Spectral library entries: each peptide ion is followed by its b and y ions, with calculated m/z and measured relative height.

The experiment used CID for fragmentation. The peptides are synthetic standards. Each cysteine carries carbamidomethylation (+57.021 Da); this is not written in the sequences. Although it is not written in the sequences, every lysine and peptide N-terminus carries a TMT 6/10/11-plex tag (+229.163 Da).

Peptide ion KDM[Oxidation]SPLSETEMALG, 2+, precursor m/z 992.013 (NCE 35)
    587.43 = 3 b1
    617.35 = 1 b7++
    681.87 = 4 b8++
    702.46 = 10 b2
    732.39 = 5 b9++
    750.33 = 1 y7
    796.92 = 33 b10++
    849.49 = 1 b3
    862.44 = 45 b11++
    897.95 = 100 b12++
    936.52 = 14 b4
    954.50 = 28 b13++
    1146.66 = 2 b6
    1362.73 = 2 b8

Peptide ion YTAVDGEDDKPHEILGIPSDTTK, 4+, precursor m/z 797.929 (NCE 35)
    376.28 = 2 y1
    439.25 = 17 y6++
    477.32 = 3 y2
    578.37 = 4 y3
    596.31 = 1 b12+++
    639.32 = 13 b13+++
    677.01 = 17 b14+++
    693.40 = 3 y4
    714.71 = 25 b15+++
    733.72 = 100 b16+++
    771.41 = 97 b17+++
    776.90 = 3 b10++
    779.41 = 3 b5
    780.43 = 4 y5
    803.76 = 1 b18+++
    871.11 = 2 b20+++
    877.48 = 55 y6
    893.95 = 1 b12++
    899.14 = 1 y21+++
    904.80 = 3 b21+++
    932.83 = 1 y22+++
    990.57 = 1 y7
    1015.02 = 2 b14++
    1047.59 = 4 y8
    1071.56 = 2 b15++
    1100.07 = 5 b16++
    1156.61 = 31 b17++
    1195.53 = 2 b9

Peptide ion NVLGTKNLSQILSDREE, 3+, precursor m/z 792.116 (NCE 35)
    344.21 = 22 b1
    374.68 = 1 y6++
    433.20 = 57 y3
    443.28 = 27 b2
    495.25 = 1 y8++
    536.35 = 14 b6++
    538.76 = 2 y9++
    548.23 = 6 y4
    556.37 = 20 b3
    593.37 = 31 b7++
    595.31 = 1 y10++
    613.39 = 8 b4
    635.26 = 19 y5
    649.91 = 26 b8++
    652.33 = 2 y11++
    693.43 = 30 b9++
    714.43 = 10 b5
    748.35 = 55 y6
    757.46 = 100 b10++
    814.00 = 62 b11++
    830.96 = 6 y12++
    861.43 = 24 y7
    870.54 = 51 b12++
    881.48 = 10 y13++
    909.99 = 48 y14++
    914.06 = 13 b13++
    966.53 = 56 y15++
    971.57 = 91 b14++
    989.49 = 11 y8
    1016.07 = 30 y16++
    1049.62 = 3 b15++
    1071.69 = 6 b6
    1076.52 = 35 y9
    1114.14 = 2 b16++
    1185.74 = 1 b7
    1189.61 = 9 y10
    1298.82 = 2 b8
    1303.65 = 9 y11
    1385.85 = 2 b9
    1660.91 = 1 y12

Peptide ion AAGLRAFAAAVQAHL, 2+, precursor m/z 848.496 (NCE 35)
    269.16 = 5 y2
    301.21 = 3 b1
    340.20 = 3 y3
    372.24 = 1 b2
    468.26 = 2 y4
    499.77 = 6 y10++
    529.82 = 2 b9++
    542.35 = 2 b4
    565.34 = 6 b10++
    567.32 = 7 y5
    614.87 = 9 b11++
    634.37 = 1 y12++
    638.36 = 3 y6
    662.88 = 1 y13++
    678.90 = 53 b12++
    698.45 = 4 b5
    709.40 = 4 y7
    714.42 = 50 b13++
    769.49 = 57 b6
    780.44 = 4 y8
    782.95 = 100 b14++
    916.56 = 3 b7
    927.50 = 1 y9
    987.59 = 4 b8
    998.54 = 2 y10
    1058.63 = 6 b9
    1129.67 = 10 b10
    1154.64 = 2 y11
    1228.74 = 18 b11
    1324.75 = 2 y13
    1356.79 = 14 b12
    1395.79 = 2 y14
    1427.83 = 35 b13

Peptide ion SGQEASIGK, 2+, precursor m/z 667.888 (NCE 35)
    317.20 = 18 b1
    374.22 = 13 b2
    376.28 = 35 y1
    433.30 = 94 y2
    502.28 = 41 b3
    546.38 = 40 y3
    631.32 = 94 b4
    633.41 = 62 y4
    702.36 = 46 b5
    704.45 = 100 y5
    789.39 = 55 b6
    833.49 = 37 y6
    902.48 = 47 b7
    959.50 = 25 b8
    961.55 = 13 y7
    1018.57 = 44 y8

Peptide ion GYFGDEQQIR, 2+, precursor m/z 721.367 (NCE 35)
    287.19 = 6 b1
    288.20 = 3 y2
    416.26 = 1 y3
    423.21 = 2 y7++
    450.26 = 16 b2
    544.32 = 25 y4
    578.28 = 5 y9++
    597.32 = 14 b3
    654.34 = 8 b4
    673.36 = 84 y5
    769.37 = 100 b5
    788.39 = 3 y6
    845.41 = 11 y7
    898.41 = 25 b6
    992.48 = 12 y8
    1026.47 = 10 b7
    1154.53 = 13 b8
    1155.54 = 16 y9
    1267.62 = 8 b9

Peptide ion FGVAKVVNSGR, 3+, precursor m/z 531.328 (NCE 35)
    175.12 = 10 y1
    232.14 = 3 y2
    319.17 = 5 y3
    377.24 = 16 b1
    433.22 = 10 y4
    434.26 = 17 b2
    481.32 = 100 b5++
    494.81 = 12 y7++
    533.33 = 1 b3
    579.86 = 61 y9++
    604.37 = 10 b4
    608.37 = 71 y10++
    631.35 = 17 y6
    637.41 = 43 b8++
    680.92 = 33 b9++
    709.43 = 68 b10++
    1059.65 = 2 y8
    1060.69 = 2 b6

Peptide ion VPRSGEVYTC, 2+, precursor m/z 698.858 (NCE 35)
    280.10 = 16 y2
    329.24 = 33 b1
    363.73 = 3 b5++
    426.29 = 2 b2
    428.25 = 26 b6++
    443.16 = 10 y3
    477.78 = 13 b7++
    486.22 = 2 y8++
    534.74 = 8 y9++
    542.23 = 9 y4
    559.31 = 45 b8++
    582.39 = 10 b3
    609.84 = 65 b9++
    669.42 = 25 b4
    671.27 = 16 y5
    726.45 = 2 b5
    728.29 = 1 y6
    815.32 = 4 y7
    855.49 = 20 b6
    954.56 = 20 b7
    971.43 = 5 y8
    1068.48 = 100 y9
    1117.62 = 22 b8
    1218.67 = 7 b9

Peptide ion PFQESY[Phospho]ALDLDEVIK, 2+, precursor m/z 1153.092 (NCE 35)
    376.28 = 44 y1
    474.29 = 8 b2
    489.36 = 23 y2
    530.81 = 5 y7++
    587.35 = 3 y8++
    588.43 = 14 y3
    602.35 = 14 b3
    622.87 = 3 y9++
    717.47 = 35 y4
    731.39 = 16 b4
    744.38 = 2 y10++
    818.42 = 10 b5
    832.50 = 17 y5
    916.45 = 7 y13++
    945.58 = 50 y6
    989.98 = 11 y14++
    1060.61 = 28 y7
    1061.45 = 24 b6
    1132.49 = 100 b7
    1173.69 = 9 y8
    1244.73 = 13 y9
    1245.58 = 14 b8
    1360.60 = 36 b9
    1473.69 = 11 b10
    1487.76 = 3 y10
    1574.79 = 14 y11
    1588.71 = 24 b11
    1717.76 = 8 b12
    1816.82 = 7 b13
    1831.89 = 4 y13
    1929.91 = 17 b14

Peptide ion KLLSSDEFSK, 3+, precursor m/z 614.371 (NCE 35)
    294.22 = 6 b1++
    350.76 = 14 b2++
    376.28 = 8 y1
    407.30 = 24 b3++
    450.82 = 13 b4++
    463.31 = 16 y2
    494.33 = 6 b5++
    551.85 = 100 b6++
    587.43 = 2 b1
    610.38 = 7 y3
    616.37 = 2 b7++
    689.90 = 17 b8++
    700.51 = 1 b2
    733.42 = 6 b9++
    739.42 = 23 y4
    813.60 = 2 b3
    854.45 = 4 y5
    941.48 = 5 y6
    1028.51 = 8 y7
    1102.69 = 2 b6
    1141.59 = 2 y8